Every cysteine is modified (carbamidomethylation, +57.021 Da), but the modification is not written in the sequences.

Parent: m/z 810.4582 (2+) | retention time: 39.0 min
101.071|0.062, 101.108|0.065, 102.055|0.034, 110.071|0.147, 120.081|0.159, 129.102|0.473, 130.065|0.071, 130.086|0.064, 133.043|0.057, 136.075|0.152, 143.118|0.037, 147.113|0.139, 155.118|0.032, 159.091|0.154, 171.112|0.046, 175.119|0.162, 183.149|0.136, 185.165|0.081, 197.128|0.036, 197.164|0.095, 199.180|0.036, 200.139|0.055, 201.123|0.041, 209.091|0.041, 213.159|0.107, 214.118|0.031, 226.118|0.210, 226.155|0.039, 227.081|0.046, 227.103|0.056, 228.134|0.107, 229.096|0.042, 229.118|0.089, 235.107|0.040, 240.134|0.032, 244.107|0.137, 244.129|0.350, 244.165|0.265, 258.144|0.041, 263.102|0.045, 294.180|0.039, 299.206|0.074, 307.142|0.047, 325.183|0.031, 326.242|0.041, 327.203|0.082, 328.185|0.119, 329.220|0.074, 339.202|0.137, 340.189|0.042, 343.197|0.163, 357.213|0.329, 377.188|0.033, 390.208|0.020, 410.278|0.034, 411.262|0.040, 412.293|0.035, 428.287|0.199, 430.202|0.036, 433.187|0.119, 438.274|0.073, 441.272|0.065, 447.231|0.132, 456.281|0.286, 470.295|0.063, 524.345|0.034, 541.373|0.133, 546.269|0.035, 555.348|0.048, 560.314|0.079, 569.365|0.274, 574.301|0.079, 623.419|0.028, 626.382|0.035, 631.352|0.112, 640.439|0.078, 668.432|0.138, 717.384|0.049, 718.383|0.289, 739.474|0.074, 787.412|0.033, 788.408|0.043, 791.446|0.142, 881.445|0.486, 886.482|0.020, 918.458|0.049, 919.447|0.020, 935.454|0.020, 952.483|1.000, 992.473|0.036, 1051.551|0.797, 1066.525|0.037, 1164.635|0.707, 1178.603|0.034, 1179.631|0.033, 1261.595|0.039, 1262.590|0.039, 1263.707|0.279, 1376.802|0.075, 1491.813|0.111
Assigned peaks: 175.12 y1 +R | 390.21 y3 +SQ | 447.23 y4 +G | 560.31 y5 +L | 631.35 y6 +A | 718.38 y7 +S | 881.45 y8 +Y | 952.48 y9 +A | 1051.55 y10 +V | 1164.64 y11 +L | 1263.71 y12 +V | 1491.81 y14 +DI | 244.13 b2 +KD | 357.21 b3 +I | 456.28 b4 +V | 569.37 b5 +L | 668.43 b6 +V | 739.47 b7 +A | 430.20 y4-NH3 | 935.45 y9-NH3 | 226.12 b2-H2O | 227.10 b2-NH3 | 339.20 b3-H2O | 340.19 b3-NH3 | 438.27 b4-H2O | 101.11 a1 | 329.22 a3 | 428.29 a4 | 541.37 a5 | 640.44 a6 | 143.12 internal VA-CO | 171.11 internal VA | 185.17 internal IV-CO | 201.12 internal DI-CO | 213.16 internal IV | 229.12 internal DI | 235.11 internal AY | 240.13 internal LGS-H2O | 258.14 internal LGS | 326.24 internal IVL | 328.19 internal DIV | 441.27 internal DIVL | 101.07 immonium Q | 136.08 immonium Y
Possible sequences:
1) KDIVLVAYSALGSQR, probability 99%
Elemental formula: C72H122N20O22
Mass error: -1.5 ppm
Matched intensity: 65%
Cleavages seen: 13 of 14
Observed mass: 1618.902 Da
Order not fixed by the main ion series: S13-Q14

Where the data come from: The sample derives from Homo sapiens. Recorded for this sample: run type: fraction series; strain: MHCC97H; material: cells; health: hepatocellular carcinoma; method: Q Exactive, data-dependent LC-MS/MS. Ion dissociation was performed by HCD.